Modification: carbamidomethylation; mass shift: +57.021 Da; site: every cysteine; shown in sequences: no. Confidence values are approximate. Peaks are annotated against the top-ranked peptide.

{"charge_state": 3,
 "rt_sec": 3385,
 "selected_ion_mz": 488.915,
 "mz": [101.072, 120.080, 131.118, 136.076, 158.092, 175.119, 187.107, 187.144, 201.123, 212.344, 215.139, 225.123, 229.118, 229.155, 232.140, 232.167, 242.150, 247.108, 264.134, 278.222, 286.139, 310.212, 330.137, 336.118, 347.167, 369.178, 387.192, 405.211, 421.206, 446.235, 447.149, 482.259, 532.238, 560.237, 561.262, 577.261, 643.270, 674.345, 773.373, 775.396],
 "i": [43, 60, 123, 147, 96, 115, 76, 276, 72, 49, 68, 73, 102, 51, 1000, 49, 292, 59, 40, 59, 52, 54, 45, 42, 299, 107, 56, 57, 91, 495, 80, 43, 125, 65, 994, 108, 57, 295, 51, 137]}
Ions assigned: 175.119 (y1), 232.140 (y2), 347.167 (y3), 446.235 (y4), 561.262 (y5), 674.345 (y6), 775.396 (y7), 242.150 (b2), 405.211 (b3), 577.261 (b5), 158.092 (y1-NH3), 330.137 (y3-NH3), 225.123 (b2-NH3), 560.237 (b5-NH3), 187.144 (LT-CO internal), 201.123 (LD-CO internal), 215.139 (LT internal), 229.118 (LD internal), 286.139 (N(+0.98)GL internal), 336.118 (YN(+0.98)G internal), 101.072 (Imm-Q), 136.076 (Imm-Y)
Assignment: IQYN(+0.98)GLTLDVDGR (probable, 95%)
Modified residues: deamidation on N4
Elemental formula: C63H101N17O23
Calculated monoisotopic mass: 1463.7256 Da
Intensity explained: 80%
Neutral mass: 1463.723 Da
Order not shown by the fragments: I1-Q2, N4-G5

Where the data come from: Species in the dataset: Mus musculus and Rattus norvegicus. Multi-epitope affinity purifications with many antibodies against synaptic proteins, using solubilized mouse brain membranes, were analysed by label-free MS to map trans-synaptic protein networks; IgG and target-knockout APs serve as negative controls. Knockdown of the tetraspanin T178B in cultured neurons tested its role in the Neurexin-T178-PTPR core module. Protease: trypsin.